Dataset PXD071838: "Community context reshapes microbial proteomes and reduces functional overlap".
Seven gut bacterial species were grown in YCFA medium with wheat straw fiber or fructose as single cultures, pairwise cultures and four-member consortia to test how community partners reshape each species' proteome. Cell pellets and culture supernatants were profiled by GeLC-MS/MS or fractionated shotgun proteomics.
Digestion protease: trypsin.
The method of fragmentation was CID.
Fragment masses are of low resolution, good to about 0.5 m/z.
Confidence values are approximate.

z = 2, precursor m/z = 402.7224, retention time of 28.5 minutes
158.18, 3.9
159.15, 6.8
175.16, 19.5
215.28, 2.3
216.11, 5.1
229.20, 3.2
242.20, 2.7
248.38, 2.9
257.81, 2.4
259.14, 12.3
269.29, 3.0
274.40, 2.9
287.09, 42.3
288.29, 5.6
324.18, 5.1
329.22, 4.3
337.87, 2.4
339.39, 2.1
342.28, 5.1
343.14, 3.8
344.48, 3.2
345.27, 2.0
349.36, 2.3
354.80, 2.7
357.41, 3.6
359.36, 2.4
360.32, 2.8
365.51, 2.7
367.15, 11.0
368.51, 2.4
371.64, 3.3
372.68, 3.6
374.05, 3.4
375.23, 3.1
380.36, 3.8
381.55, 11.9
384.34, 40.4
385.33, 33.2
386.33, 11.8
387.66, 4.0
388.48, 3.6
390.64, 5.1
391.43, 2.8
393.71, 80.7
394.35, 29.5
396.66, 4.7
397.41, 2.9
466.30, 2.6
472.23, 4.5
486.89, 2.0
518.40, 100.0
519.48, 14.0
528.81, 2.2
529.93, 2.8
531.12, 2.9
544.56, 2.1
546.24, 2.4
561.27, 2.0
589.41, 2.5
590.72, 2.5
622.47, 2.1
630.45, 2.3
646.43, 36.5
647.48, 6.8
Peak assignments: 175.16 y1 +R, 518.40 y4 +PFV, 589.41 y5 +A, 646.43 y6 +G, 159.15 b2 +AS, 216.11 b3 +G, 287.09 b4 +A, 384.34 b5 +P, 630.45 b7 +FV, 158.18 y1-17, 367.15 y7(2+) or b5-17, 393.71 precursor-18(2+), 519.48 y4 iso1, 647.48 y6 iso1
Putative peptide: ASGAPFVR
Conf.: 0.99
Alternatives: -
Mods: none
Formula: C36H57N11O10
Error: +1.6 ppm
Explained intensity: 61%
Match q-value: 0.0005
Protein match: Aspartate--tRNA ligase (aspS, A0A1M6BWM7)
Organism: Butyrivibrio fibrisolvens
Observed mass: 803.430 Da
Residues whose order the peaks leave open: A1-S2, F6-V7